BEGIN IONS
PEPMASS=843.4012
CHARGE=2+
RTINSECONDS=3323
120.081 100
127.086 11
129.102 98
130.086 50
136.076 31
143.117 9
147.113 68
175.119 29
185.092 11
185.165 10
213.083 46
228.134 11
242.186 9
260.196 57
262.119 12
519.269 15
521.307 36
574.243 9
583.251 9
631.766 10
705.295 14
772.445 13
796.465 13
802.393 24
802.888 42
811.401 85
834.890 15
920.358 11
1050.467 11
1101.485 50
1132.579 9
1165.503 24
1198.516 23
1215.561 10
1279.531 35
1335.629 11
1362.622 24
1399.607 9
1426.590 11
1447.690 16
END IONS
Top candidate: QFRDM[Oxidation]ENIDNFLK 90%
Modified residues: oxidation on M5 | Theoretical neutral mass: 1684.7879 Da | Precursor mass error: -0.0 ppm | Bonds covered: 5 of 12 | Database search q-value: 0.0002 | From protein: Transgelin (DPMN_103316, A0A9D4H5V8) | Location: 92-104 | Taxon: Dreissena polymorpha
Annotation:
- 120.081: Imm-F
- 129.102: y1-H2O
- 811.401: precursor-CH4SO²⁺
- 147.113: y1
- 260.196: y2
- 130.086: y1-NH3
- 521.307: y4
- 1279.531: b10
- 1165.503: b9
- 834.890: precursor-NH3²⁺
- 705.295: b11-NH3²⁺
- 262.119: int NF
- 1426.590: b11
- 228.134: int NI
- 920.358: b7-NH3
- 1050.467: b8
- 631.766: b10-NH3²⁺
- 583.251: b9²⁺
- 574.243: b9-H2O²⁺
- 242.186: y2-H2O

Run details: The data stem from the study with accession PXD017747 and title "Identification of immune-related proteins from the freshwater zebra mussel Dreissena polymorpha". Organism: Dreissena polymorpha. Digestion enzyme: trypsin. Instrument | Q Exactive HF.